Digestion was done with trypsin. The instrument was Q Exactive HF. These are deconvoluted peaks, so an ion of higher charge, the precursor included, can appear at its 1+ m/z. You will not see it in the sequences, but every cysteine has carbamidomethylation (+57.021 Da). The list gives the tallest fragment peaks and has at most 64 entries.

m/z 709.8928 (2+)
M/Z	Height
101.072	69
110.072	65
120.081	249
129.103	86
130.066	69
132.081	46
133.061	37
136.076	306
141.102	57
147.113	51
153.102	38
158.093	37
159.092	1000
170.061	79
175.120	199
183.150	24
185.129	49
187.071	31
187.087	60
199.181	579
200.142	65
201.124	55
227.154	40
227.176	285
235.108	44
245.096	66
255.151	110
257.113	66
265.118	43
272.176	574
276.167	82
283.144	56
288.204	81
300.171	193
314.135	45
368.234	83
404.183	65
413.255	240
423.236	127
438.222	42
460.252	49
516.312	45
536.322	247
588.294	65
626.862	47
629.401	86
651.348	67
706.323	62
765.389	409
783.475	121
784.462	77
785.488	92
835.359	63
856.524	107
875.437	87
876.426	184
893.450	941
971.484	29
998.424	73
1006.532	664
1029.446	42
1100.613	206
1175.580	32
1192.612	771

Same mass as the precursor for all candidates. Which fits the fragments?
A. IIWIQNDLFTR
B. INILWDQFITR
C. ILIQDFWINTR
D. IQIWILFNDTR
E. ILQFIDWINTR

Choice A (IIWIQNDLFTR).

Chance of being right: 99%
Peak assignments:
  159.092 Imm-W
  893.450 y7
  1192.612 y9
  1006.532 y8
  199.181 a2
  272.176 internal IW-CO
  765.389 y6
  227.176 b2
  120.081 Imm-F
  536.322 y4
  413.255 b3
  175.120 y1
  300.171 internal IW
  876.426 y7-NH3
  423.236 y3
  875.437 y7-H2O
  276.167 y2
  101.072 Imm-Q
  651.348 y5
  588.294 y9-NH3(2+)
  438.222 y7-H2O(2+)
  158.093 y1-NH3
  1175.580 y9-NH3